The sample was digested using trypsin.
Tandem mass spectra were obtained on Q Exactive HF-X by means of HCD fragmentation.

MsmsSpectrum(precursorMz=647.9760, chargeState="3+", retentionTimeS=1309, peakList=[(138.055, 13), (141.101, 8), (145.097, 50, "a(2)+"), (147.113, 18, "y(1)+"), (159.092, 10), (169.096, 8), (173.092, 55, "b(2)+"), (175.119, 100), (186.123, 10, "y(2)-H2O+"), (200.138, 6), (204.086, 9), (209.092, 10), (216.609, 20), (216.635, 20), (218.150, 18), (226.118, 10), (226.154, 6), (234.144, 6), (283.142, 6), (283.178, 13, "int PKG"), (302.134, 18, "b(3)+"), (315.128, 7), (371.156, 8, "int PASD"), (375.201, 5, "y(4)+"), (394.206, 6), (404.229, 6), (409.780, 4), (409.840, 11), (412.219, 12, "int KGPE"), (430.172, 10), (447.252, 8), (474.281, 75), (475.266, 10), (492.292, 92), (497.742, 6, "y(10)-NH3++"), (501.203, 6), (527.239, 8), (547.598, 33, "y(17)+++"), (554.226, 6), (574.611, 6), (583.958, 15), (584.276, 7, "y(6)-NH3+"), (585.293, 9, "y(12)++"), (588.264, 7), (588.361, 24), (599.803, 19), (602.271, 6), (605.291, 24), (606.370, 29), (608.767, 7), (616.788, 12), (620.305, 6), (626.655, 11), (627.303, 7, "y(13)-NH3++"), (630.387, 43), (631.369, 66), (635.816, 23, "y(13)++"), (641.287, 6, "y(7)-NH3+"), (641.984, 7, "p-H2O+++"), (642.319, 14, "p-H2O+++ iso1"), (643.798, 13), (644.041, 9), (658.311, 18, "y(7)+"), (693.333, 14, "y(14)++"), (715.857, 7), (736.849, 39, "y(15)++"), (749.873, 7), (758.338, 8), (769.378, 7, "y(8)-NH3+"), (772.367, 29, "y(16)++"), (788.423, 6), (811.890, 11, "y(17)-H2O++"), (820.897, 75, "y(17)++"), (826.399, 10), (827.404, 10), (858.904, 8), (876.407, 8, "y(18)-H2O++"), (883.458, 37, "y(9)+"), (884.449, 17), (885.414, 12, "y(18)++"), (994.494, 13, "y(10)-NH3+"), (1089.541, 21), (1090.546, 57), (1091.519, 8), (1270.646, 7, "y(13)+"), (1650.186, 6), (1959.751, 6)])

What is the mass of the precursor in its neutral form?
Neutral mass: 1940.906 Da; formula: (m/z − 1.00728) × 3.

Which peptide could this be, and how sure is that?
TAEPASDTSAQPKGPEGNGK
Probability correct: 99%
Other candidates: none close